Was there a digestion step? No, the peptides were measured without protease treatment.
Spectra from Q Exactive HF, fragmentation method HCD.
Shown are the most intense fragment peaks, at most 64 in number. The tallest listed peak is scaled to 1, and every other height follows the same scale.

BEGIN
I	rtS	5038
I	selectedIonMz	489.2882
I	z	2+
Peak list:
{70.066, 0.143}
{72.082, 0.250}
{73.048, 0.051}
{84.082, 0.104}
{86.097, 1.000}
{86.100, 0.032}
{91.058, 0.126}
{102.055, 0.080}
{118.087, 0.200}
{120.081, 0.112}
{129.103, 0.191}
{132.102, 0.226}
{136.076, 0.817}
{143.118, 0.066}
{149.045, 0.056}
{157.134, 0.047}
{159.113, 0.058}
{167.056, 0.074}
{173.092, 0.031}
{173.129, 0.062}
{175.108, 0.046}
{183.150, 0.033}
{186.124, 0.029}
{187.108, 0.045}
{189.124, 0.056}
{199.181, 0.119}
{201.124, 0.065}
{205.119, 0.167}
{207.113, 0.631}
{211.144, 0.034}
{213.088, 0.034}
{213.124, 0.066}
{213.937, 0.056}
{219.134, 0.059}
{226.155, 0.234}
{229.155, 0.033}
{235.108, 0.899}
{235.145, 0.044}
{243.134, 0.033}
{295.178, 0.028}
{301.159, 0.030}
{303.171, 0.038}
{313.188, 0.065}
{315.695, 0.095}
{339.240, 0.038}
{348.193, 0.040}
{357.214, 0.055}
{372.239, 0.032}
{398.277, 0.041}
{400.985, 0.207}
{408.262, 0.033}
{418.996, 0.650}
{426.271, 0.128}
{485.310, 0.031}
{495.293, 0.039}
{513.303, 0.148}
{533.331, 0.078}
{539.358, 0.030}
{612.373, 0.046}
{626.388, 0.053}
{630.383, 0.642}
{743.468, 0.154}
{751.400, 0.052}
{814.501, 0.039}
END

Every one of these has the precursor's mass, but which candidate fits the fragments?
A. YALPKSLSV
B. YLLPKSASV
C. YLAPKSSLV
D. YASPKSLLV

Candidate A. b and y ions matched in the spectrum: 10 for A, 3 for B, 6 for C and 5 for D.

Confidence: near certain
Fragment matches: y1 +V (118.087), y2 +S (205.119), y5 +KSL (533.331), y6 +P (630.383), y6 2+ (315.695), y7 +L (743.468), y7 2+ (372.239), y8 +A (814.501), b2 +YA (235.108), b3 +L (348.193), y2-H2O (187.108), y6-H2O (612.373), a2 (207.113), int SL-CO (173.129), int LP-CO (183.150), int SL (201.124), int LP (211.144), int PK (226.155), int PKS-H2O (295.178), int PKS (313.188), int LPK (339.240), int LPKS (426.271), int PKSLS (513.303), Imm-P (70.066), Imm-V (72.082), Imm-K-NH3 (84.082), Imm-L/I (86.097), Imm-Y (136.076)